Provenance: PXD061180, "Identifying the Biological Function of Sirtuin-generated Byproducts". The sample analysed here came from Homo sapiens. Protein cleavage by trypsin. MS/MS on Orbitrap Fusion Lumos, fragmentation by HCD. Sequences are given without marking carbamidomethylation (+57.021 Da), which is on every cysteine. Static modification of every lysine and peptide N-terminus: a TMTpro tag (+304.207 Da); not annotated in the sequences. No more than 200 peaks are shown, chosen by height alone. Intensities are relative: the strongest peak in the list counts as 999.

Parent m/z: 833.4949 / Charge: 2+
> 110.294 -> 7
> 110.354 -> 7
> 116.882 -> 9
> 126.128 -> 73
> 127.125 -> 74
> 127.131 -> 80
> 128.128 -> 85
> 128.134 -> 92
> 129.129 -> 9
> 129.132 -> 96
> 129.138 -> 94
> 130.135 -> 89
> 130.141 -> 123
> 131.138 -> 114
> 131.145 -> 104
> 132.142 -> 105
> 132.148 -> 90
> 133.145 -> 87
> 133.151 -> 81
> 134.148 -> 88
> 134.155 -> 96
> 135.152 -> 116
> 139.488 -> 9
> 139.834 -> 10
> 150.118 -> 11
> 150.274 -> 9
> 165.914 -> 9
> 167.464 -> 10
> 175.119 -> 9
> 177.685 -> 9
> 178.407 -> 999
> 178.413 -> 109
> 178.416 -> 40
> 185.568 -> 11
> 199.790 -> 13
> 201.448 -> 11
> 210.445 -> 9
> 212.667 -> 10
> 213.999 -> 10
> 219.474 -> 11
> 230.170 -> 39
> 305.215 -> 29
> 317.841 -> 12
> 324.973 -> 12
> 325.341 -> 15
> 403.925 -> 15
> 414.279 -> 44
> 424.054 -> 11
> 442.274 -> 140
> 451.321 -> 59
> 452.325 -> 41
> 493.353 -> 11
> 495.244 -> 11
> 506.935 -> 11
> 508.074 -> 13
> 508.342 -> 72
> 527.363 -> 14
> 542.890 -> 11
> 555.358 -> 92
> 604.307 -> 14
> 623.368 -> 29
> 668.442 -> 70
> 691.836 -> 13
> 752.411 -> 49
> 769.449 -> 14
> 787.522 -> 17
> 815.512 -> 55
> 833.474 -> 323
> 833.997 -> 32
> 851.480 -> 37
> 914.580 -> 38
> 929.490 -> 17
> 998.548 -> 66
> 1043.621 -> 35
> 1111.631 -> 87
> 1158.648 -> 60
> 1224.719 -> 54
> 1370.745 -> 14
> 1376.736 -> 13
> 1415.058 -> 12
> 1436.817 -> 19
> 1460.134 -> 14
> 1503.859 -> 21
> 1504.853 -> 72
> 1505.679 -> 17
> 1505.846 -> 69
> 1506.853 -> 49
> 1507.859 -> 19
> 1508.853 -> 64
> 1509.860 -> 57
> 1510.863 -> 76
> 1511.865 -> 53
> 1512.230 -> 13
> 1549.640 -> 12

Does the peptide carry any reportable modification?
No, none.

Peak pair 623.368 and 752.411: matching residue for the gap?
The gap is 129.043, which matches glutamate (E), residue mass 129.043.

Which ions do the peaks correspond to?
reporter at 126.128; reporter at 127.125; reporter at 127.131; reporter at 128.128; reporter at 128.134; reporter at 129.129; reporter at 129.132; reporter at 129.138; reporter at 130.135; reporter at 130.141; reporter at 131.138; reporter at 131.145; reporter at 132.142; reporter at 132.148; reporter at 133.145; reporter at 133.151; reporter at 134.148; reporter at 134.155; reporter at 135.152; intact tag at 305.215; a1 at 414.279; b1 at 442.274; y1 at 451.321; y2 at 508.342; a2 at 527.363; b2 at 555.358; y3 at 623.368; b3 at 668.442; y4 at 752.411; b4 at 815.512; y5 at 851.480; b5 at 914.580; y6 at 998.548; b6 at 1043.621; y7 at 1111.631; b7 at 1158.648; y8 at 1224.719

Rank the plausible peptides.
HILFVEDGK
Probability correct: 0.99
Not ruled out: -

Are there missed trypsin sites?
It has none.

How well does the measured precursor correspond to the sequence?
Error +0.3 ppm vs. calculated m/z 833.4946.